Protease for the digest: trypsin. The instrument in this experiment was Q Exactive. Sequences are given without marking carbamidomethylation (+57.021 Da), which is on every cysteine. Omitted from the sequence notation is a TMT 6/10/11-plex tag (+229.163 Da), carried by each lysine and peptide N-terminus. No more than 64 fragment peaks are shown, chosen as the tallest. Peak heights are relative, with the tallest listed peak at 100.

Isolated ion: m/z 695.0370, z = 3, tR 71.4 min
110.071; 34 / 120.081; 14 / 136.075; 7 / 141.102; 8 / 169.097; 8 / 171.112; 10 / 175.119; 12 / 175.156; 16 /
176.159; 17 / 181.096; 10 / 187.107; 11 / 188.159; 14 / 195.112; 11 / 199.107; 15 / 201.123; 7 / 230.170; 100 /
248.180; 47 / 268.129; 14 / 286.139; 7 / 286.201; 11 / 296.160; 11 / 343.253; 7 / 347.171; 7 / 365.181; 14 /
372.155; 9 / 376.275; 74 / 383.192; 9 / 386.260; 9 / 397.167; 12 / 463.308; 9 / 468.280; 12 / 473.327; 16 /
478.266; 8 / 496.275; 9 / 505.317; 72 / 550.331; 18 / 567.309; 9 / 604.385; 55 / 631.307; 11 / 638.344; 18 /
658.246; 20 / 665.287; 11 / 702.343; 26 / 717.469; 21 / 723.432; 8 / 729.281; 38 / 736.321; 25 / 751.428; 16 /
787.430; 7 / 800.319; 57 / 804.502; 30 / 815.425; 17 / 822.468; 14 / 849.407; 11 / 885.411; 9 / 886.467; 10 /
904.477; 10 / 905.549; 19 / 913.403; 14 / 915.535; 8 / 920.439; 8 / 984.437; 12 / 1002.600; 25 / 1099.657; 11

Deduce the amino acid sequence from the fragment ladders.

Taking the precursor at m/z 695.0370 with its charge of 3+, we get a neutral mass of 2082.089 Da.

Reading from the C-terminal end, the y series starts at water plus a proton (19.018):
y1 376.275: +357.257 = K(+229.16)
y2 505.317: +129.042 = E
y3 604.385: +99.068 = V
y4 717.469: +113.084 = L/I
y5 804.502: +87.033 = S
y6 905.549: +101.047 = T
y7 1002.600: +97.051 = P
y8 1099.657: +97.057 = P
End of the y ladder to MH+: 983.44 = a stretch of undetermined residues

From a start of one proton (1.007), the b ions read from the N-terminal end:
b1 397.167: +396.160 = S(+79.97) with the terminal +229.16
b? 658.246: +261.079 = tentatively C(+57.02) + T, or M(+15.99) + N, order unknown
b? 729.281: +71.035 = A
b? 800.319: +71.038 = A
b? 913.403: +113.084 = L/I
b? 984.437: +71.034 = A

So far the sequence reads S[+79.9663][261.079]AALAPPTSLVEK, with masses in place of the unread parts. Read L as L or I.

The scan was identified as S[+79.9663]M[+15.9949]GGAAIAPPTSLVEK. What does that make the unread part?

261.079: M[+15.9949]GG, 261.078 by calculation
Total: 2082.084 Da calculated, 2082.089 Da from the precursor.

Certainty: almost certain
What each peak is: cleaved tag 230.17, y1 376.28, y2 505.32, b6 800.32, y3 604.39, b5 729.28, y5 804.50, b6-H3PO4 702.34, b6-CH4SO 736.32, y7 1002.60, y4 717.47, b4 658.25, y6 905.55, y8²⁺ 550.33, b7-H3PO4 815.43, PT internal 199.11, PTS-H2O internal 268.13, b7 913.40, b8 984.44, b1 397.17, b5-CH4SO 665.29, y8 1099.66, PPT internal 296.16, b7-CH4SO 849.41, b5-H3PO4 631.31, PP internal 195.11, PT-H2O internal 181.10, PT-CO internal 171.11, b8-H3PO4 886.47, PPTS internal 383.19, PPTSL internal 496.28, a7 885.41, AP-CO internal 141.10, AP internal 169.10, b8-CH4SO 920.44, PTS internal 286.14, SL internal 201.12